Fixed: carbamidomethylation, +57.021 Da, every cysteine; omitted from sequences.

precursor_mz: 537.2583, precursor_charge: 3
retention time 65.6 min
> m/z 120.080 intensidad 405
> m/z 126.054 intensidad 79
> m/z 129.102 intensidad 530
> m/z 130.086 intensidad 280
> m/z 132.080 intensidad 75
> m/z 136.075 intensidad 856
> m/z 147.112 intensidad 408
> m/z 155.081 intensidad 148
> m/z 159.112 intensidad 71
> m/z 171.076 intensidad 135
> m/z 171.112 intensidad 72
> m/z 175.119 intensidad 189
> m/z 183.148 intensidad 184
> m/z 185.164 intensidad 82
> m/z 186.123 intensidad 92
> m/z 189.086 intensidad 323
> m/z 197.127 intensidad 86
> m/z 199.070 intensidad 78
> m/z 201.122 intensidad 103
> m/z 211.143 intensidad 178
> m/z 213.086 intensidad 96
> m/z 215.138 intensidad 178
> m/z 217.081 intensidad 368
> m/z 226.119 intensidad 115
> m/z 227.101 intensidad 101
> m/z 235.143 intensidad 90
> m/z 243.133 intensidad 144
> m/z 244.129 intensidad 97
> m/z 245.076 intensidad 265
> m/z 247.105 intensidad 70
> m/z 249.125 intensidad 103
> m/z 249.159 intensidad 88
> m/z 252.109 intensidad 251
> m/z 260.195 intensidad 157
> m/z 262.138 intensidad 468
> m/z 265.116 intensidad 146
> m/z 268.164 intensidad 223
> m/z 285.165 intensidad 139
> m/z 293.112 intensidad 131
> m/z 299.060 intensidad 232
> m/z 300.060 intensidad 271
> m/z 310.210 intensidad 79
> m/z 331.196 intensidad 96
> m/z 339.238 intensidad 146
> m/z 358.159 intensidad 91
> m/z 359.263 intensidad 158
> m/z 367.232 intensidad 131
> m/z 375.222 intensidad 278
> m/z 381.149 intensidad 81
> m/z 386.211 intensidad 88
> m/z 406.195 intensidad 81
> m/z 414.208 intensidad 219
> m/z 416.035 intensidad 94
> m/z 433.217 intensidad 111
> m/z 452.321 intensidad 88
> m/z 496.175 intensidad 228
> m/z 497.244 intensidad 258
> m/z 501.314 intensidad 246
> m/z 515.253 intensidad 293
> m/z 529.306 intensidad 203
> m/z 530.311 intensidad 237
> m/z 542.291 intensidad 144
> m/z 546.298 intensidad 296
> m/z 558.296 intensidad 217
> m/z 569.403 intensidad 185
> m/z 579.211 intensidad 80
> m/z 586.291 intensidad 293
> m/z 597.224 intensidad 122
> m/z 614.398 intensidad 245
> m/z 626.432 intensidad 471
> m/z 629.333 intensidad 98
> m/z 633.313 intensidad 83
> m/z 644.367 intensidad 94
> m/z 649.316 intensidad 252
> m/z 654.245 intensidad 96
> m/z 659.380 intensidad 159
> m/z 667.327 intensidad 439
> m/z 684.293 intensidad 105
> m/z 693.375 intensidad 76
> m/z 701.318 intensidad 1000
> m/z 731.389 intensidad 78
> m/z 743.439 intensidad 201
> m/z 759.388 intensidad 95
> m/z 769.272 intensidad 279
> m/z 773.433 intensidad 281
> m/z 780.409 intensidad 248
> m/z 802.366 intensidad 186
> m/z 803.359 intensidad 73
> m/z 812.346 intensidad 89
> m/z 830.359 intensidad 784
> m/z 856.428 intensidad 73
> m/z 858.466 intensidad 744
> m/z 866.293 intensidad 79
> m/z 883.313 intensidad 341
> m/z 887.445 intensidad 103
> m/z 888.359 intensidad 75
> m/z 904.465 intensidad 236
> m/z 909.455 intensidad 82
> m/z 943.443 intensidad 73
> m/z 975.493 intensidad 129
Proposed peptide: RQETADELEYLDK
Conf.: 90%
Mods: none
Mass error: -6.2 ppm
Matched intensity: 40%
Bond coverage: 10 of 12
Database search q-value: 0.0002
Source protein: MFN2 (MEDL_27245, A0A8S3RX23)
Location: 395-407
Residues whose order the peaks leave open: R1-Q2, E9-Y10
Matched peaks:
  147.112 y1 +K
  262.138 y2 +D
  375.222 y3 +L
  667.327 y5 +EY
  780.409 y6 +L
  909.455 y7 +E
  285.165 b2 +RQ
  414.208 b3 +E
  515.253 b4 +T
  586.291 b5 +A
  701.318 b6 +D
  830.359 b7 +E
  943.443 b8 +L
  129.102 y1-H2O
  130.086 y1-NH3
  244.129 y2-H2O
  649.316 y5-H2O
  497.244 b4-H2O
  249.125 b4-H2O^2
  684.293 b6-NH3
  812.346 b7-H2O
  386.211 a3
  558.296 a5
  802.366 a7
  358.159 internal DEL
  406.195 internal LEY
  136.075 Imm-Y

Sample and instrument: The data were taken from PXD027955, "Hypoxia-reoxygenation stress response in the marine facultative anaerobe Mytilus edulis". Sample from Mytilus edulis. Recorded for this sample: material: digestive gland mitochondria; extract: phosphoprotein enrichment; treatment: hypoxia-reoxygenation (10 min anoxia, 15 min reoxygenation). enzyme=trypsin. Tandem mass spectra were obtained on Q Exactive.